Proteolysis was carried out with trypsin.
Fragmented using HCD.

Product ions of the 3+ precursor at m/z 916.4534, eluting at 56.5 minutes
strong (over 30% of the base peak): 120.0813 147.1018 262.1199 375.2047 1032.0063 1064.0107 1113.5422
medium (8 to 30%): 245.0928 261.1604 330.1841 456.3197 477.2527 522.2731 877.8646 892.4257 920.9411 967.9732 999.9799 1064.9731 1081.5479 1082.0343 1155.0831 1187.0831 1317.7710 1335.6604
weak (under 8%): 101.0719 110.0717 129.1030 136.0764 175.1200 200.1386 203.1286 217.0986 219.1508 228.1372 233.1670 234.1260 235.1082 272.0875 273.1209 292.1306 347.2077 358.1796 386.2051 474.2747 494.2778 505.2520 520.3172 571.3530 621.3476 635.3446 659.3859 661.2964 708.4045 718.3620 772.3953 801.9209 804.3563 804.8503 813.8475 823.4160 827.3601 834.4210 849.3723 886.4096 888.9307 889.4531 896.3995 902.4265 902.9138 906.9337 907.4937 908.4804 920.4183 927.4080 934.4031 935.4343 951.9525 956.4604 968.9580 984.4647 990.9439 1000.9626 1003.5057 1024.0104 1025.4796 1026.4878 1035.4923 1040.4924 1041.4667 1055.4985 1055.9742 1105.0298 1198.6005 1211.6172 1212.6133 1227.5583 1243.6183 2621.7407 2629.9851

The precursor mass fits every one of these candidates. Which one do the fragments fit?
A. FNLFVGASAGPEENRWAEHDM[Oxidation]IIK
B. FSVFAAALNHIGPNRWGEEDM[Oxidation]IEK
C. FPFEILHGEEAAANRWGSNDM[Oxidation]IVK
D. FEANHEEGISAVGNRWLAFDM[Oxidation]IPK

A

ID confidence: 0.99
Ion assignments:
- y(4), 520.3172
- y(5), 635.3446
- y(6), 772.3953
- y(14)++, 892.4257
- y(15)++, 920.9411
- y(16)++, 956.4604
- y(17)++, 999.9799
- y(18)++, 1035.4923
- y(19)++, 1064.0107
- y(20)++, 1113.5422
- y(21)++, 1187.0831
- y(22)++, 1243.6183
- b(2), 262.1199
- b(3), 375.2047
- b(4), 522.2731
- b(5), 621.3476
- y(1)-H2O, 129.1030
- y(4)-CH4SO, 456.3197
- y(6)-CH4SO, 708.4045
- y(17)-CH4SO++, 967.9732
- y(18)-H2O++, 1026.4878
- y(19)-CH4SO++, 1032.0063
- y(19)-NH3++, 1055.4985
- y(20)-CH4SO++, 1081.5479
- y(20)-NH3++, 1105.0298
- y(21)-CH4SO++, 1155.0831
- y(22)-CH4SO++, 1211.6172
- b(2)-NH3, 245.0928
- b(3)-NH3, 358.1796
- b(4)-NH3, 505.2520
- b(9)-H2O, 889.4531
- a(2), 234.1260
- a(3), 347.2077
- a(4), 494.2778
- int. NL-CO, 200.1386
- int. NL, 228.1372
- int. LF-CO, 233.1670
- int. LF, 261.1604
- int. NLFV, 474.2747
- Imm-H, 110.0717
- Imm-F, 120.0813